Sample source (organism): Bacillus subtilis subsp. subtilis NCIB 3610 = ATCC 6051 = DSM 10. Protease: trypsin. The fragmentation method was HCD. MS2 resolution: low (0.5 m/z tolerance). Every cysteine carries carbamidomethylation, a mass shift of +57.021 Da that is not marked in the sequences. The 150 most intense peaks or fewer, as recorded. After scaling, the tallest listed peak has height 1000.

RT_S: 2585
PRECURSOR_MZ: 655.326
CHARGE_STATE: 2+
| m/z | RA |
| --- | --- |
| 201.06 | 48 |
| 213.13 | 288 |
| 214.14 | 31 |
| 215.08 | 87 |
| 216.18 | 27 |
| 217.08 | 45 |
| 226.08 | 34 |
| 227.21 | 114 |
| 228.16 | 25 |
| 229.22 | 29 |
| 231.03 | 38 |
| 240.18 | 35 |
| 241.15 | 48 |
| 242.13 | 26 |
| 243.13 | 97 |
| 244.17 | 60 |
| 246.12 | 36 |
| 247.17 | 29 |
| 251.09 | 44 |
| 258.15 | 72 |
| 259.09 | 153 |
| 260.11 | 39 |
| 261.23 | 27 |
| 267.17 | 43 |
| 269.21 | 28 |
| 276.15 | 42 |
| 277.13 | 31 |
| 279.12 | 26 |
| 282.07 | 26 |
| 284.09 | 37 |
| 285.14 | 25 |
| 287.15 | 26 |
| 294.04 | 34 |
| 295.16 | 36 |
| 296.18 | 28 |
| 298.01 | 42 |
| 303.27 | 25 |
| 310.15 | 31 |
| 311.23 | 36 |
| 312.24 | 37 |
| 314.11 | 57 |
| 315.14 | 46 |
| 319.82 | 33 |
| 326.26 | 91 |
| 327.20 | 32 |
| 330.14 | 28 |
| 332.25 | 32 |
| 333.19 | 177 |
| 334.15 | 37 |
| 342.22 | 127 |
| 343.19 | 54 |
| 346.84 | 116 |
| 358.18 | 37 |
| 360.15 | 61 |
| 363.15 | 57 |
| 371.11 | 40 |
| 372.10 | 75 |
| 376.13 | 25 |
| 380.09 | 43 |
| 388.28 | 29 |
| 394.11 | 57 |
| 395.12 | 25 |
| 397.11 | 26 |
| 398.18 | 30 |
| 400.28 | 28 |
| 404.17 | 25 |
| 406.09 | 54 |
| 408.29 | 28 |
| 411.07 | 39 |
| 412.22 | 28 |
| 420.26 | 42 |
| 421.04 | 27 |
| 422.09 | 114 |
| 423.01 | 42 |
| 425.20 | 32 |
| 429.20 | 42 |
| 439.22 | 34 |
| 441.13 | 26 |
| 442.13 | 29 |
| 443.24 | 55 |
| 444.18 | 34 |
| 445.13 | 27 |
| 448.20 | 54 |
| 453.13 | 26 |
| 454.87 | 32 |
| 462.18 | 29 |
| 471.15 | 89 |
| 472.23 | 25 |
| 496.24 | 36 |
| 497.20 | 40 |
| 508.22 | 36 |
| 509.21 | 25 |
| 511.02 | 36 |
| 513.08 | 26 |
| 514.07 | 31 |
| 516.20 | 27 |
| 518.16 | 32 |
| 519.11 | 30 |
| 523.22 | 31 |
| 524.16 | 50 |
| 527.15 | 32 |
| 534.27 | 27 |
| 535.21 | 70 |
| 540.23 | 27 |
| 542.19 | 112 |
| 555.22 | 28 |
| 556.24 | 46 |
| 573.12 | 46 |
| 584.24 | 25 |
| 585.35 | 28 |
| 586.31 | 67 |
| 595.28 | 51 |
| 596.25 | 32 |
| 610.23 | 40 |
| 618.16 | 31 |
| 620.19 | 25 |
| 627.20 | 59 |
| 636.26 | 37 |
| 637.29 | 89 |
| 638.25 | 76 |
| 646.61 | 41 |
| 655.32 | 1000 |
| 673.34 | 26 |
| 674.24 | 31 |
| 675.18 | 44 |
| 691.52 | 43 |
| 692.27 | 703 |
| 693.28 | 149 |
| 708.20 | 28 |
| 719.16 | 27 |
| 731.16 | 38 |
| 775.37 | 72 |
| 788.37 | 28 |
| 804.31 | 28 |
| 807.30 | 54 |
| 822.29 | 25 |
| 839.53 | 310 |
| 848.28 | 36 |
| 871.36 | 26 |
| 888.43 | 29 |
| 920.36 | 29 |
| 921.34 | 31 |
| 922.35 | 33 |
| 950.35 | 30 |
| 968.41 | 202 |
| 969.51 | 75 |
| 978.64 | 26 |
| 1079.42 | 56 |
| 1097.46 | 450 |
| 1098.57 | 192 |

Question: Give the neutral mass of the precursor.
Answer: Multiplying (m/z − 1.00728) by 2 gives a neutral mass of 1308.637 Da.

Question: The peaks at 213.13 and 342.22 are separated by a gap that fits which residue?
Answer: The two peaks differ by 129.09; this matches glutamate (E), residue mass 129.04.

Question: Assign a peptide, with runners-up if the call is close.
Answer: VIEEFPFDSAR
Match confidence: 99%
Alternatives: none

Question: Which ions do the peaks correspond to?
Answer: 213.13: b2, 246.12: y2, 314.11: a3, 333.19: y3, 342.22: b3, 346.84: y6^2+, 443.24: a4, 448.20: y4, 471.15: b4, 472.23: b4 M+1, 595.28: y5, 692.27: y6, 693.28: y6 M+1, 839.53: y7, 968.41: y8, 969.51: y8 M+1, 1079.42: y9-18, 1097.46: y9, 1098.57: y9 M+1